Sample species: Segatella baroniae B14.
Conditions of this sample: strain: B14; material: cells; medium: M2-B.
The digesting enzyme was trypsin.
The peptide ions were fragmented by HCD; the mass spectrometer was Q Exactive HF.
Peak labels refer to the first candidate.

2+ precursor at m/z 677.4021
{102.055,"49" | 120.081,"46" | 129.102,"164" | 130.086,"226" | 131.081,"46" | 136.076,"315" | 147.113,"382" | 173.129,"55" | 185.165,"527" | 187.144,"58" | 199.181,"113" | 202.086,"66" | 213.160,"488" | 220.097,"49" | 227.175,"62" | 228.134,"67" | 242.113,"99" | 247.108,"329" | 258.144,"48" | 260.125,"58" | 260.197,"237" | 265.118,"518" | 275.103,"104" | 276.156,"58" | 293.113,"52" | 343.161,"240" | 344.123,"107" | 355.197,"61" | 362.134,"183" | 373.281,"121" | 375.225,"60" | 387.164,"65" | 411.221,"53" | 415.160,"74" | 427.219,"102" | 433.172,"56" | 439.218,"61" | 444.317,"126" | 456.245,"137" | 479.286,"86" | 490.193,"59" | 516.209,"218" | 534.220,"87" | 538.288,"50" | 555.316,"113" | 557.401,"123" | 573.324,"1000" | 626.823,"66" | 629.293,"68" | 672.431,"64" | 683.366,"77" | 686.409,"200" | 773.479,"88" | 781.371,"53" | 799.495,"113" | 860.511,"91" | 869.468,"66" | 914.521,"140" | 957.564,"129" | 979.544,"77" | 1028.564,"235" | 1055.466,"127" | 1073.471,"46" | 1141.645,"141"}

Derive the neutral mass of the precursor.
(m/z − 1.00728) × 2 = 1352.790 Da.

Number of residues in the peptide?
Residues: 12.

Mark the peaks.
m/z 573.324: y5+
m/z 185.165: a2+
m/z 213.160: b2+
m/z 147.113: y1+
m/z 343.161: internal LND
m/z 1028.564: y9+
m/z 130.086: y1-NH3+
m/z 686.409: y6+
m/z 129.102: y1-H2O+
m/z 1141.645: y10+
m/z 914.521: y8+
m/z 456.245: internal LLND
m/z 199.181: internal LL-CO
m/z 555.316: b5+
m/z 799.495: y7+
m/z 427.219: internal PTVE
m/z 228.134: internal LN
m/z 227.175: internal LL
m/z 375.225: y3+
m/z 276.156: y2+
m/z 538.288: b5-NH3+
m/z 102.055: imm E
m/z 258.144: y2-H2O+

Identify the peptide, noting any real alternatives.
VLLNDLIPTVEK
P(correct): 0.99